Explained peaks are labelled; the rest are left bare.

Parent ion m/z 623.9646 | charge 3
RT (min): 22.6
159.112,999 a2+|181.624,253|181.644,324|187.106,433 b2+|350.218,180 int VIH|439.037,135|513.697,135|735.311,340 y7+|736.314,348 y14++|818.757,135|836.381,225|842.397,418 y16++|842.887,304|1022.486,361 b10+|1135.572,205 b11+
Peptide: SVVIHAGQDDLGKGDTEE [low, 60%]
Neutral mass: 1868.872 Da

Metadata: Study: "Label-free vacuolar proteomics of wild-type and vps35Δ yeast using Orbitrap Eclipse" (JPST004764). Sampled organism(s): Saccharomyces cerevisiae. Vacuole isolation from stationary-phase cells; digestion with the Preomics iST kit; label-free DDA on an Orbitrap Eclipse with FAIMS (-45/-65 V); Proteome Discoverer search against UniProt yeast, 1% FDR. The proteins underwent trypsin digestion. The measurements used Orbitrap Eclipse as the mass spectrometer and HCD for fragmentation.